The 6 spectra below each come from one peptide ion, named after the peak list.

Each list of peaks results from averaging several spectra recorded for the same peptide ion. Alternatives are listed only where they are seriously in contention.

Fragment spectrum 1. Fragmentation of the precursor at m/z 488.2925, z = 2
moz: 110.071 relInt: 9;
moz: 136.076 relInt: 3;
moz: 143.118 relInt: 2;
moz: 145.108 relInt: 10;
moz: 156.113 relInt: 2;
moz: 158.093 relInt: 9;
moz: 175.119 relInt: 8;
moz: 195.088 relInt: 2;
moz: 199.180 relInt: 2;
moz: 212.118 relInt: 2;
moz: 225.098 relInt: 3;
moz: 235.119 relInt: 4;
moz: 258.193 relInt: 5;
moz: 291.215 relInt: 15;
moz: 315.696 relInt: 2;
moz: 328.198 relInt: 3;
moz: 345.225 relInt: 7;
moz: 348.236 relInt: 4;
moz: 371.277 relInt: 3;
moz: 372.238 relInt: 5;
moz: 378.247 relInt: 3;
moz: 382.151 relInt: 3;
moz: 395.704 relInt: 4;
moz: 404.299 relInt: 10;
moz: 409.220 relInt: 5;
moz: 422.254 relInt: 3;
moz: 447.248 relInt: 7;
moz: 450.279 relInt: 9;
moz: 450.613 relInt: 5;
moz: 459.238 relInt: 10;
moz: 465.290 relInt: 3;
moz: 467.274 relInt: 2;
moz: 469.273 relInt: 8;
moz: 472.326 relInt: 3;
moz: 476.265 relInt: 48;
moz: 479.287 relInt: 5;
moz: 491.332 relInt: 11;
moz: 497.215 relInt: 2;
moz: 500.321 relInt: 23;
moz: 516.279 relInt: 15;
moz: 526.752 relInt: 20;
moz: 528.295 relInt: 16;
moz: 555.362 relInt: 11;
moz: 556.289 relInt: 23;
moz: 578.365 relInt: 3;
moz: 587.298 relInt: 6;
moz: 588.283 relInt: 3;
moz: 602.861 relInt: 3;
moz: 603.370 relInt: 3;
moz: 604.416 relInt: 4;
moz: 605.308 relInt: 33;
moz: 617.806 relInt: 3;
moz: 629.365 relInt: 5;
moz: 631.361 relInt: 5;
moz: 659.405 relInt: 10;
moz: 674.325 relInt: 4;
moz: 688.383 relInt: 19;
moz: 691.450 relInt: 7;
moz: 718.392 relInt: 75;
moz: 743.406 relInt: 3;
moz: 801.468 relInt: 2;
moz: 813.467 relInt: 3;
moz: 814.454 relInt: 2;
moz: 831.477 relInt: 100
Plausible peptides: {"[iTRAQ4plex]-LLEMGLR": "99%"}
Order taken from the database: none
Annotated peaks:
moz: 110.071 relInt: 9 ion: ?;
moz: 136.076 relInt: 3 ion: ?;
moz: 143.118 relInt: 2 ion: ?;
moz: 145.108 relInt: 10 ion: whole tag;
moz: 156.113 relInt: 2 ion: ?;
moz: 158.093 relInt: 9 ion: y1-NH3;
moz: 175.119 relInt: 8 ion: y1;
moz: 195.088 relInt: 2 ion: ?;
moz: 199.180 relInt: 2 ion: ?;
moz: 212.118 relInt: 2 ion: ?;
moz: 225.098 relInt: 3 ion: ?;
moz: 235.119 relInt: 4 ion: ?;
moz: 258.193 relInt: 5 ion: b1;
moz: 291.215 relInt: 15 ion: ?;
moz: 315.696 relInt: 2 ion: ?;
moz: 328.198 relInt: 3 ion: y3-NH3;
moz: 345.225 relInt: 7 ion: y3;
moz: 348.236 relInt: 4 ion: ?;
moz: 371.277 relInt: 3 ion: b2;
moz: 372.238 relInt: 5 ion: ?;
moz: 378.247 relInt: 3 ion: ?;
moz: 382.151 relInt: 3 ion: ?;
moz: 395.704 relInt: 4 ion: ?;
moz: 404.299 relInt: 10 ion: ?;
moz: 409.220 relInt: 5 ion: ?;
moz: 422.254 relInt: 3 ion: ?;
moz: 447.248 relInt: 7 ion: ?;
moz: 450.279 relInt: 9 ion: ?;
moz: 450.613 relInt: 5 ion: ?;
moz: 459.238 relInt: 10 ion: y4-NH3;
moz: 465.290 relInt: 3 ion: ?;
moz: 467.274 relInt: 2 ion: ?;
moz: 469.273 relInt: 8 ion: ?;
moz: 472.326 relInt: 3 ion: a3;
moz: 476.265 relInt: 48 ion: y4;
moz: 479.287 relInt: 5 ion: precursor-H2O^2+;
moz: 491.332 relInt: 11 ion: ?;
moz: 497.215 relInt: 2 ion: ?;
moz: 500.321 relInt: 23 ion: b3;
moz: 516.279 relInt: 15 ion: ?;
moz: 526.752 relInt: 20 ion: ?;
moz: 528.295 relInt: 16 ion: ?;
moz: 555.362 relInt: 11 ion: ?;
moz: 556.289 relInt: 23 ion: ?;
moz: 578.365 relInt: 3 ion: ?;
moz: 587.298 relInt: 6 ion: y5-H2O;
moz: 588.283 relInt: 3 ion: y5-NH3;
moz: 602.861 relInt: 3 ion: ?;
moz: 603.370 relInt: 3 ion: a4;
moz: 604.416 relInt: 4 ion: ?;
moz: 605.308 relInt: 33 ion: y5;
moz: 617.806 relInt: 3 ion: ?;
moz: 629.365 relInt: 5 ion: ?;
moz: 631.361 relInt: 5 ion: b4;
moz: 659.405 relInt: 10 ion: ?;
moz: 674.325 relInt: 4 ion: ?;
moz: 688.383 relInt: 19 ion: b5;
moz: 691.450 relInt: 7 ion: ?;
moz: 718.392 relInt: 75 ion: y6;
moz: 743.406 relInt: 3 ion: ?;
moz: 801.468 relInt: 2 ion: b6;
moz: 813.467 relInt: 3 ion: ?;
moz: 814.454 relInt: 2 ion: ?;
moz: 831.477 relInt: 100 ion: ?

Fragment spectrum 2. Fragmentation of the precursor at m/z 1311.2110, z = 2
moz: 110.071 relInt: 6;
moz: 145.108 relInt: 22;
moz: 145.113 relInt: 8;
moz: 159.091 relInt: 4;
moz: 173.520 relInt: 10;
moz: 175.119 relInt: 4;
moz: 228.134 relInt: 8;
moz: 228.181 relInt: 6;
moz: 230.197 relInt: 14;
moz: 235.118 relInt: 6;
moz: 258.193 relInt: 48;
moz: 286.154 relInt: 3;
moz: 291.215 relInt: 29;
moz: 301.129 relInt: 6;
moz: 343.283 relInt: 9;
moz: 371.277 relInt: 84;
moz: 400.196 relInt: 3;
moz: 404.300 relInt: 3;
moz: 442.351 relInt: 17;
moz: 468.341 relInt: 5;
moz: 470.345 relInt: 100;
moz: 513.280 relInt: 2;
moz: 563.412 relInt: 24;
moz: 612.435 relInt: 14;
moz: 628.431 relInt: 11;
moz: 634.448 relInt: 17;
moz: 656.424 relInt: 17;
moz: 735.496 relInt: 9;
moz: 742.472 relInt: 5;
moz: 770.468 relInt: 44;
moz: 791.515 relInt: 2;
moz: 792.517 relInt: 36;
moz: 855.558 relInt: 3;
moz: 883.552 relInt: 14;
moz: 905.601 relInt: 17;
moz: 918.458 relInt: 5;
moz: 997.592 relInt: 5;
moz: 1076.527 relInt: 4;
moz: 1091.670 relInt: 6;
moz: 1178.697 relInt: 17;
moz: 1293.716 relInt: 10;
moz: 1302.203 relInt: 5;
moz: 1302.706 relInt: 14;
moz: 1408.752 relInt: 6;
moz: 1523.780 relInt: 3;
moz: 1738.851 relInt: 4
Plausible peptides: {"[iTRAQ4plex]-LIVWNINTDDDSGEIGTAK[iTRAQ4plex]K[iTRAQ4plex]": "99%"}
Order taken from the database: G13-E14
Annotated peaks:
moz: 110.071 relInt: 6 ion: ?;
moz: 145.108 relInt: 22 ion: whole tag;
moz: 145.113 relInt: 8 ion: ?;
moz: 159.091 relInt: 4 ion: Imm-W;
moz: 173.520 relInt: 10 ion: ?;
moz: 175.119 relInt: 4 ion: ?;
moz: 228.134 relInt: 8 ion: int NI;
moz: 228.181 relInt: 6 ion: ?;
moz: 230.197 relInt: 14 ion: a1;
moz: 235.118 relInt: 6 ion: ?;
moz: 258.193 relInt: 48 ion: b1;
moz: 286.154 relInt: 3 ion: int VW;
moz: 291.215 relInt: 29 ion: y1;
moz: 301.129 relInt: 6 ion: int WN;
moz: 343.283 relInt: 9 ion: a2;
moz: 371.277 relInt: 84 ion: b2;
moz: 400.196 relInt: 3 ion: int VWN;
moz: 404.300 relInt: 3 ion: ?;
moz: 442.351 relInt: 17 ion: a3;
moz: 468.341 relInt: 5 ion: ?;
moz: 470.345 relInt: 100 ion: b3;
moz: 513.280 relInt: 2 ion: int IVWN;
moz: 563.412 relInt: 24 ion: y2;
moz: 612.435 relInt: 14 ion: ?;
moz: 628.431 relInt: 11 ion: a4;
moz: 634.448 relInt: 17 ion: y3;
moz: 656.424 relInt: 17 ion: b4;
moz: 735.496 relInt: 9 ion: y4;
moz: 742.472 relInt: 5 ion: a5;
moz: 770.468 relInt: 44 ion: b5;
moz: 791.515 relInt: 2 ion: ?;
moz: 792.517 relInt: 36 ion: y5;
moz: 855.558 relInt: 3 ion: a6;
moz: 883.552 relInt: 14 ion: b6;
moz: 905.601 relInt: 17 ion: y6;
moz: 918.458 relInt: 5 ion: ?;
moz: 997.592 relInt: 5 ion: b7;
moz: 1076.527 relInt: 4 ion: ?;
moz: 1091.670 relInt: 6 ion: y8;
moz: 1178.697 relInt: 17 ion: y9;
moz: 1293.716 relInt: 10 ion: y10;
moz: 1302.203 relInt: 5 ion: precursor-H2O^2+;
moz: 1302.706 relInt: 14 ion: precursor-NH3^2+;
moz: 1408.752 relInt: 6 ion: y11;
moz: 1523.780 relInt: 3 ion: y12;
moz: 1738.851 relInt: 4 ion: ?

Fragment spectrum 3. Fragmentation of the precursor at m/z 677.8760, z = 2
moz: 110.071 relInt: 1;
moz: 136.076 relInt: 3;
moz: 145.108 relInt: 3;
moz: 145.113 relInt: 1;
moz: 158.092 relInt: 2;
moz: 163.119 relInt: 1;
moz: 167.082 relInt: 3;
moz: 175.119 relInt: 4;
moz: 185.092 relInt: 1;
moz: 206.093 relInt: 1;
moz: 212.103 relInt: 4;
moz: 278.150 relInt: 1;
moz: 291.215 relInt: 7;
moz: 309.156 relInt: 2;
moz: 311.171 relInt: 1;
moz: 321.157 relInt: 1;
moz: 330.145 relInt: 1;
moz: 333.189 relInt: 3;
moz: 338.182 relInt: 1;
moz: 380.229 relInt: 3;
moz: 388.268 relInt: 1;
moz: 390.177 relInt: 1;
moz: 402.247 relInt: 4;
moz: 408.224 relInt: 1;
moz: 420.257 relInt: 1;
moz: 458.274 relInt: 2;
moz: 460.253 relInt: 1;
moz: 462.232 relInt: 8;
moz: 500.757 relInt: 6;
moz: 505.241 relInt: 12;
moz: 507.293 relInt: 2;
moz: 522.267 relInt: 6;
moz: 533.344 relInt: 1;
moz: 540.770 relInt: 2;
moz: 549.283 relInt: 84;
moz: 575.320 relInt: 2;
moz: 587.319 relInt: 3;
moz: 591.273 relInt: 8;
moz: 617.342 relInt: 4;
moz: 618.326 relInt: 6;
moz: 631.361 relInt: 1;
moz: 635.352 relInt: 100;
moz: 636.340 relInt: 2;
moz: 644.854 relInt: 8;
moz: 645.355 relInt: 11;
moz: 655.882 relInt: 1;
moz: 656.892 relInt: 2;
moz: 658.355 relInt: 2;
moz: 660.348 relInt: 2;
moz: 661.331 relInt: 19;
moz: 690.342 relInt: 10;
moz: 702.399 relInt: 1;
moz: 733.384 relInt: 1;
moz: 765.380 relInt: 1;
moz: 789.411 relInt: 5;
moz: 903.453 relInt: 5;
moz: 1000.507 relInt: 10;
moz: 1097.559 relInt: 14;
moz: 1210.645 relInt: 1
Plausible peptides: {"[iTRAQ4plex]-LPPNVVEESAR": "99%"}
Order taken from the database: S9-A10
Annotated peaks:
moz: 110.071 relInt: 1 ion: ?;
moz: 136.076 relInt: 3 ion: ?;
moz: 145.108 relInt: 3 ion: whole tag;
moz: 145.113 relInt: 1 ion: ?;
moz: 158.092 relInt: 2 ion: y1-NH3;
moz: 163.119 relInt: 1 ion: ?;
moz: 167.082 relInt: 3 ion: ?;
moz: 175.119 relInt: 4 ion: y1;
moz: 185.092 relInt: 1 ion: ?;
moz: 206.093 relInt: 1 ion: ?;
moz: 212.103 relInt: 4 ion: int PN;
moz: 278.150 relInt: 1 ion: ?;
moz: 291.215 relInt: 7 ion: ?;
moz: 309.156 relInt: 2 ion: int PPN;
moz: 311.171 relInt: 1 ion: int PNV;
moz: 321.157 relInt: 1 ion: ?;
moz: 330.145 relInt: 1 ion: ?;
moz: 333.189 relInt: 3 ion: y3;
moz: 338.182 relInt: 1 ion: ?;
moz: 380.229 relInt: 3 ion: ?;
moz: 388.268 relInt: 1 ion: ?;
moz: 390.177 relInt: 1 ion: ?;
moz: 402.247 relInt: 4 ion: ?;
moz: 408.224 relInt: 1 ion: int PPNV;
moz: 420.257 relInt: 1 ion: ?;
moz: 458.274 relInt: 2 ion: ?;
moz: 460.253 relInt: 1 ion: ?;
moz: 462.232 relInt: 8 ion: y4;
moz: 500.757 relInt: 6 ion: y9^2+;
moz: 505.241 relInt: 12 ion: ?;
moz: 507.293 relInt: 2 ion: int PPNVV;
moz: 522.267 relInt: 6 ion: ?;
moz: 533.344 relInt: 1 ion: ?;
moz: 540.770 relInt: 2 ion: y10-NH3^2+;
moz: 549.283 relInt: 84 ion: y10^2+;
moz: 575.320 relInt: 2 ion: ?;
moz: 587.319 relInt: 3 ion: ?;
moz: 591.273 relInt: 8 ion: y5;
moz: 617.342 relInt: 4 ion: ?;
moz: 618.326 relInt: 6 ion: ?;
moz: 631.361 relInt: 1 ion: ?;
moz: 635.352 relInt: 100 ion: ?;
moz: 636.340 relInt: 2 ion: int PPNVVE;
moz: 644.854 relInt: 8 ion: ?;
moz: 645.355 relInt: 11 ion: ?;
moz: 655.882 relInt: 1 ion: ?;
moz: 656.892 relInt: 2 ion: ?;
moz: 658.355 relInt: 2 ion: ?;
moz: 660.348 relInt: 2 ion: ?;
moz: 661.331 relInt: 19 ion: ?;
moz: 690.342 relInt: 10 ion: y6;
moz: 702.399 relInt: 1 ion: ?;
moz: 733.384 relInt: 1 ion: ?;
moz: 765.380 relInt: 1 ion: ?;
moz: 789.411 relInt: 5 ion: y7;
moz: 903.453 relInt: 5 ion: y8;
moz: 1000.507 relInt: 10 ion: y9;
moz: 1097.559 relInt: 14 ion: y10;
moz: 1210.645 relInt: 1 ion: ?

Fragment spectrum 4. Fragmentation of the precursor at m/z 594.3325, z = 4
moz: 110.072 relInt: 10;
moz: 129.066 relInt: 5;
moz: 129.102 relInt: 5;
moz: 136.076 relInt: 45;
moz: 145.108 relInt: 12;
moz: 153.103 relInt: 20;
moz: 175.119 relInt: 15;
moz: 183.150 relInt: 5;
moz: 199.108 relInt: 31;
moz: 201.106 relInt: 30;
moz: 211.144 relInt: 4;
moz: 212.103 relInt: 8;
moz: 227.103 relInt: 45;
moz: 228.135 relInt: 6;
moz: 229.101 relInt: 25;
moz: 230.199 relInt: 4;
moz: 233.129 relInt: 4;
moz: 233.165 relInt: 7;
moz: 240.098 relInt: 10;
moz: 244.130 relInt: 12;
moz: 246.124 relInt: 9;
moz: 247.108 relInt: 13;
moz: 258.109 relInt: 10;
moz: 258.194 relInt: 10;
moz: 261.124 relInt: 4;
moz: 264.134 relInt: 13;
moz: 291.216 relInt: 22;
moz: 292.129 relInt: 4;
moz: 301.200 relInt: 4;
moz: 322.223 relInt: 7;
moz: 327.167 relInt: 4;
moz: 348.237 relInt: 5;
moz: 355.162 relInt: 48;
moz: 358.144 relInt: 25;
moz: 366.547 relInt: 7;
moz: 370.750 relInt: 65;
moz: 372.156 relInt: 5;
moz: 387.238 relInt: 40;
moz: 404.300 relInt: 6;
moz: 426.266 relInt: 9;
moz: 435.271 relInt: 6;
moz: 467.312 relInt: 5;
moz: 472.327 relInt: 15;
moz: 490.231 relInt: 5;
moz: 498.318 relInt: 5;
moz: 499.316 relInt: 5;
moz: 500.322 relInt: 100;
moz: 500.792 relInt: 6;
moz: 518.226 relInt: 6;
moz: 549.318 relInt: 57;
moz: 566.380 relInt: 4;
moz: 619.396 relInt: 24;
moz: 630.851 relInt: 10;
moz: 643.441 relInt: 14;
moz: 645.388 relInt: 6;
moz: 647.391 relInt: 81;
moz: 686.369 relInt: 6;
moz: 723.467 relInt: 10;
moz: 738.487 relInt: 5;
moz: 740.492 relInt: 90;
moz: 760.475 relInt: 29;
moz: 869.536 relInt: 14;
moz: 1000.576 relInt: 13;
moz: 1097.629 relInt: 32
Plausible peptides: {"[iTRAQ4plex]-LELFLPEQYPMEPPK[iTRAQ4plex]VR": "99%"}
Order taken from the database: P6-Q8, P14-V16
Annotated peaks:
moz: 110.072 relInt: 10 ion: ?;
moz: 129.066 relInt: 5 ion: ?;
moz: 129.102 relInt: 5 ion: ?;
moz: 136.076 relInt: 45 ion: Imm-Y;
moz: 145.108 relInt: 12 ion: whole tag;
moz: 153.103 relInt: 20 ion: ?;
moz: 175.119 relInt: 15 ion: y1;
moz: 183.150 relInt: 5 ion: int LP-CO;
moz: 199.108 relInt: 31 ion: int PE-CO;
moz: 201.106 relInt: 30 ion: int PM-CO;
moz: 211.144 relInt: 4 ion: int LP;
moz: 212.103 relInt: 8 ion: ?;
moz: 227.103 relInt: 45 ion: int PE;
moz: 228.135 relInt: 6 ion: ?;
moz: 229.101 relInt: 25 ion: int PM;
moz: 230.199 relInt: 4 ion: a1;
moz: 233.129 relInt: 4 ion: int YP-CO;
moz: 233.165 relInt: 7 ion: ?;
moz: 240.098 relInt: 10 ion: int EQ-H2O;
moz: 244.130 relInt: 12 ion: ?;
moz: 246.124 relInt: 9 ion: ?;
moz: 247.108 relInt: 13 ion: ?;
moz: 258.109 relInt: 10 ion: int EQ;
moz: 258.194 relInt: 10 ion: b1;
moz: 261.124 relInt: 4 ion: int YP;
moz: 264.134 relInt: 13 ion: int QY-CO;
moz: 291.216 relInt: 22 ion: ?;
moz: 292.129 relInt: 4 ion: int QY;
moz: 301.200 relInt: 4 ion: ?;
moz: 322.223 relInt: 7 ion: y4^2+;
moz: 327.167 relInt: 4 ion: ?;
moz: 348.237 relInt: 5 ion: ?;
moz: 355.162 relInt: 48 ion: int PEQ;
moz: 358.144 relInt: 25 ion: int PME;
moz: 366.547 relInt: 7 ion: y8^3+;
moz: 370.750 relInt: 65 ion: y5^2+;
moz: 372.156 relInt: 5 ion: ?;
moz: 387.238 relInt: 40 ion: b2;
moz: 404.300 relInt: 6 ion: ?;
moz: 426.266 relInt: 9 ion: y6-H2O^2+;
moz: 435.271 relInt: 6 ion: y6^2+;
moz: 467.312 relInt: 5 ion: int PPK[iTRAQ4plex];
moz: 472.327 relInt: 15 ion: a3;
moz: 490.231 relInt: 5 ion: ?;
moz: 498.318 relInt: 5 ion: ?;
moz: 499.316 relInt: 5 ion: ?;
moz: 500.322 relInt: 100 ion: b3;
moz: 500.792 relInt: 6 ion: y7^2+;
moz: 518.226 relInt: 6 ion: int PEQY;
moz: 549.318 relInt: 57 ion: y8^2+;
moz: 566.380 relInt: 4 ion: int PPK[iTRAQ4plex]V;
moz: 619.396 relInt: 24 ion: a4;
moz: 630.851 relInt: 10 ion: y9^2+;
moz: 643.441 relInt: 14 ion: y4;
moz: 645.388 relInt: 6 ion: ?;
moz: 647.391 relInt: 81 ion: b4;
moz: 686.369 relInt: 6 ion: y10-NH3^2+;
moz: 723.467 relInt: 10 ion: y5-NH3;
moz: 738.487 relInt: 5 ion: ?;
moz: 740.492 relInt: 90 ion: y5;
moz: 760.475 relInt: 29 ion: b5;
moz: 869.536 relInt: 14 ion: y6;
moz: 1000.576 relInt: 13 ion: y7;
moz: 1097.629 relInt: 32 ion: y8

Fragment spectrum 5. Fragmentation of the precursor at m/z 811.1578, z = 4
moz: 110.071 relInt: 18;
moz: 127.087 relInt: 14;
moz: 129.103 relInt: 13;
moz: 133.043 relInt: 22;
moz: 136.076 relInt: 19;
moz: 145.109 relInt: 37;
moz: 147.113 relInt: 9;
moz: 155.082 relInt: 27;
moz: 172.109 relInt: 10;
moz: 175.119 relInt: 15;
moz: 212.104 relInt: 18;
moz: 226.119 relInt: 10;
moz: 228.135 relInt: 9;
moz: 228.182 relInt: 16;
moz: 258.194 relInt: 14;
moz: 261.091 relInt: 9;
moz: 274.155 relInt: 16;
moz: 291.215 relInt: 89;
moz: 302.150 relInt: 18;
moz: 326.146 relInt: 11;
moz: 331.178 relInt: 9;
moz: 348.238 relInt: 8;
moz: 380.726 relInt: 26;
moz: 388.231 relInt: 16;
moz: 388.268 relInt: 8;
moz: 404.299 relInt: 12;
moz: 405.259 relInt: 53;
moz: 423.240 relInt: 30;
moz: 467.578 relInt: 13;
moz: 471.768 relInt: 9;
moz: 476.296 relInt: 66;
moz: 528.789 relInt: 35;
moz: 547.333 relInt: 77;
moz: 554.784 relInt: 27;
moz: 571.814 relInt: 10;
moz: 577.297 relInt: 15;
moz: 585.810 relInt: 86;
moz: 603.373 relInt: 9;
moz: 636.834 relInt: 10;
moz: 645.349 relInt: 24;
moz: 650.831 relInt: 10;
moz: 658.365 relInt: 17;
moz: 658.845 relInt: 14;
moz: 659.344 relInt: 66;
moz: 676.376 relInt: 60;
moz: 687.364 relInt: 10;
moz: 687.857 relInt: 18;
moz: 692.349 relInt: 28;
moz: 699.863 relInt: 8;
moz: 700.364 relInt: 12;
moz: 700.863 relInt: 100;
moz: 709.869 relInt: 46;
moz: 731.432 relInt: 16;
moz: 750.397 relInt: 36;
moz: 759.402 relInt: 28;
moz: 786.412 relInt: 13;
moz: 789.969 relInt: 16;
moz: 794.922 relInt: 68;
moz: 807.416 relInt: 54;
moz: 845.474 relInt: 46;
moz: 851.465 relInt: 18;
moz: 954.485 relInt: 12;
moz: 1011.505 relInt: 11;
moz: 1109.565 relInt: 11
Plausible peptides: {"[iTRAQ4plex]-K[iTRAQ4plex]GEQNPNNFTVAIC[Carbamidomethyl]TGGGPGFMEAANK[iTRAQ4plex]": "99%"}
Order taken from the database: K1-E3, C14-G18
Annotated peaks:
moz: 110.071 relInt: 18 ion: ?;
moz: 127.087 relInt: 14 ion: int GP-CO;
moz: 129.103 relInt: 13 ion: ?;
moz: 133.043 relInt: 22 ion: Imm-C(cam);
moz: 136.076 relInt: 19 ion: ?;
moz: 145.109 relInt: 37 ion: whole tag;
moz: 147.113 relInt: 9 ion: ?;
moz: 155.082 relInt: 27 ion: int GP;
moz: 172.109 relInt: 10 ion: ?;
moz: 175.119 relInt: 15 ion: ?;
moz: 212.104 relInt: 18 ion: int NP;
moz: 226.119 relInt: 10 ion: ?;
moz: 228.135 relInt: 9 ion: ?;
moz: 228.182 relInt: 16 ion: ?;
moz: 258.194 relInt: 14 ion: ?;
moz: 261.091 relInt: 9 ion: int ME;
moz: 274.155 relInt: 16 ion: ?;
moz: 291.215 relInt: 89 ion: y1;
moz: 302.150 relInt: 18 ion: int PGF;
moz: 326.146 relInt: 11 ion: int NPN;
moz: 331.178 relInt: 9 ion: ?;
moz: 348.238 relInt: 8 ion: ?;
moz: 380.726 relInt: 26 ion: ?;
moz: 388.231 relInt: 16 ion: y2-NH3;
moz: 388.268 relInt: 8 ion: ?;
moz: 404.299 relInt: 12 ion: ?;
moz: 405.259 relInt: 53 ion: y2;
moz: 423.240 relInt: 30 ion: b5^2+;
moz: 467.578 relInt: 13 ion: ?;
moz: 471.768 relInt: 9 ion: b6^2+;
moz: 476.296 relInt: 66 ion: y3;
moz: 528.789 relInt: 35 ion: b7^2+;
moz: 547.333 relInt: 77 ion: y4;
moz: 554.784 relInt: 27 ion: y9^2+;
moz: 571.814 relInt: 10 ion: ?;
moz: 577.297 relInt: 15 ion: b8-NH3^2+;
moz: 585.810 relInt: 86 ion: b8^2+;
moz: 603.373 relInt: 9 ion: b3;
moz: 636.834 relInt: 10 ion: ?;
moz: 645.349 relInt: 24 ion: ?;
moz: 650.831 relInt: 10 ion: b9-NH3^2+;
moz: 658.365 relInt: 17 ion: y5-H2O;
moz: 658.845 relInt: 14 ion: ?;
moz: 659.344 relInt: 66 ion: b9^2+;
moz: 676.376 relInt: 60 ion: y5;
moz: 687.364 relInt: 10 ion: ?;
moz: 687.857 relInt: 18 ion: ?;
moz: 692.349 relInt: 28 ion: ?;
moz: 699.863 relInt: 8 ion: ?;
moz: 700.364 relInt: 12 ion: ?;
moz: 700.863 relInt: 100 ion: b10-H2O^2+;
moz: 709.869 relInt: 46 ion: b10^2+;
moz: 731.432 relInt: 16 ion: b4;
moz: 750.397 relInt: 36 ion: b11-H2O^2+;
moz: 759.402 relInt: 28 ion: b11^2+;
moz: 786.412 relInt: 13 ion: b12-NH3^2+;
moz: 789.969 relInt: 16 ion: ?;
moz: 794.922 relInt: 68 ion: b12^2+;
moz: 807.416 relInt: 54 ion: y6;
moz: 845.474 relInt: 46 ion: b5;
moz: 851.465 relInt: 18 ion: b13^2+;
moz: 954.485 relInt: 12 ion: y7;
moz: 1011.505 relInt: 11 ion: y8;
moz: 1109.565 relInt: 11 ion: ?

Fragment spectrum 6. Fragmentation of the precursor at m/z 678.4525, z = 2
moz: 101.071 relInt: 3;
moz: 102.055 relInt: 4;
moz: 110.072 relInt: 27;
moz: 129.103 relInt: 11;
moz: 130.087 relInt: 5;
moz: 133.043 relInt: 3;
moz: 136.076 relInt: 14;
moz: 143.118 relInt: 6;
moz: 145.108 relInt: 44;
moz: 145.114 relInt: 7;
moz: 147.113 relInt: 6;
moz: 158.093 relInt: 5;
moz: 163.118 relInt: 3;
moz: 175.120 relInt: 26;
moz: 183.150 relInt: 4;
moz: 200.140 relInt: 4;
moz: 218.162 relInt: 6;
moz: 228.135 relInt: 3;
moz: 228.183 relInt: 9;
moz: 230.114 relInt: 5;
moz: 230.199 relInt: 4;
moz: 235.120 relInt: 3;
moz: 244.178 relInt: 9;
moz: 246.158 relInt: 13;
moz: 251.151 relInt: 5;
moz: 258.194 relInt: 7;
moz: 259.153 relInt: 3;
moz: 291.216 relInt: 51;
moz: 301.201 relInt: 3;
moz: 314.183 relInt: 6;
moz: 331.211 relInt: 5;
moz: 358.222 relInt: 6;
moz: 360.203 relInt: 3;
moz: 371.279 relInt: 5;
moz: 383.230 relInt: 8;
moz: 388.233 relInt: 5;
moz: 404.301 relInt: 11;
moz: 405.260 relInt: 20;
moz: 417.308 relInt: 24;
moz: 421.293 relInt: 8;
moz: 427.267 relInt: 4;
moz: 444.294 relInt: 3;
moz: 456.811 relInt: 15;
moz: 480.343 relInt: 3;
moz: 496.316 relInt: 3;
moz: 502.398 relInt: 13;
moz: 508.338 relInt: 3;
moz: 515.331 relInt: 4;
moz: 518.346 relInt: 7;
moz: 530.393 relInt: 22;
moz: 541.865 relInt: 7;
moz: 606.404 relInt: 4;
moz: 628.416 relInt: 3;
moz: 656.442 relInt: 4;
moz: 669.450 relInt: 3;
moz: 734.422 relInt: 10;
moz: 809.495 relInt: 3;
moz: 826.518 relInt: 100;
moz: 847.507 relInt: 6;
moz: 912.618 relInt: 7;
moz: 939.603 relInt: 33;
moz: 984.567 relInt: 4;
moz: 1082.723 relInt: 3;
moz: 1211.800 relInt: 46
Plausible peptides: {"[iTRAQ4plex]-K[iTRAQ4plex]IPTLAIGVR": "99%"}
Order taken from the database: P3-T4
Annotated peaks:
moz: 101.071 relInt: 3 ion: ?;
moz: 102.055 relInt: 4 ion: ?;
moz: 110.072 relInt: 27 ion: ?;
moz: 129.103 relInt: 11 ion: ?;
moz: 130.087 relInt: 5 ion: ?;
moz: 133.043 relInt: 3 ion: ?;
moz: 136.076 relInt: 14 ion: ?;
moz: 143.118 relInt: 6 ion: ?;
moz: 145.108 relInt: 44 ion: whole tag;
moz: 145.114 relInt: 7 ion: ?;
moz: 147.113 relInt: 6 ion: ?;
moz: 158.093 relInt: 5 ion: y1-NH3;
moz: 163.118 relInt: 3 ion: ?;
moz: 175.120 relInt: 26 ion: y1;
moz: 183.150 relInt: 4 ion: ?;
moz: 200.140 relInt: 4 ion: ?;
moz: 218.162 relInt: 6 ion: ?;
moz: 228.135 relInt: 3 ion: ?;
moz: 228.183 relInt: 9 ion: ?;
moz: 230.114 relInt: 5 ion: ?;
moz: 230.199 relInt: 4 ion: ?;
moz: 235.120 relInt: 3 ion: ?;
moz: 244.178 relInt: 9 ion: ?;
moz: 246.158 relInt: 13 ion: ?;
moz: 251.151 relInt: 5 ion: ?;
moz: 258.194 relInt: 7 ion: ?;
moz: 259.153 relInt: 3 ion: ?;
moz: 291.216 relInt: 51 ion: ?;
moz: 301.201 relInt: 3 ion: ?;
moz: 314.183 relInt: 6 ion: y3-NH3;
moz: 331.211 relInt: 5 ion: y3;
moz: 358.222 relInt: 6 ion: ?;
moz: 360.203 relInt: 3 ion: ?;
moz: 371.279 relInt: 5 ion: ?;
moz: 383.230 relInt: 8 ion: int PTLA;
moz: 388.233 relInt: 5 ion: ?;
moz: 404.301 relInt: 11 ion: ?;
moz: 405.260 relInt: 20 ion: ?;
moz: 417.308 relInt: 24 ion: b1;
moz: 421.293 relInt: 8 ion: b5^2+;
moz: 427.267 relInt: 4 ion: y4-NH3;
moz: 444.294 relInt: 3 ion: y4;
moz: 456.811 relInt: 15 ion: b6^2+;
moz: 480.343 relInt: 3 ion: ?;
moz: 496.316 relInt: 3 ion: int PTLAI;
moz: 502.398 relInt: 13 ion: a2;
moz: 508.338 relInt: 3 ion: ?;
moz: 515.331 relInt: 4 ion: y5;
moz: 518.346 relInt: 7 ion: ?;
moz: 530.393 relInt: 22 ion: b2;
moz: 541.865 relInt: 7 ion: b8^2+;
moz: 606.404 relInt: 4 ion: ?;
moz: 628.416 relInt: 3 ion: y6;
moz: 656.442 relInt: 4 ion: ?;
moz: 669.450 relInt: 3 ion: precursor-H2O^2+;
moz: 734.422 relInt: 10 ion: ?;
moz: 809.495 relInt: 3 ion: y8-NH3;
moz: 826.518 relInt: 100 ion: y8;
moz: 847.507 relInt: 6 ion: ?;
moz: 912.618 relInt: 7 ion: b6;
moz: 939.603 relInt: 33 ion: y9;
moz: 984.567 relInt: 4 ion: ?;
moz: 1082.723 relInt: 3 ion: b8;
moz: 1211.800 relInt: 46 ion: ?

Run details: Taxon: Plasmodium falciparum. The peptide ions were fragmented by HCD.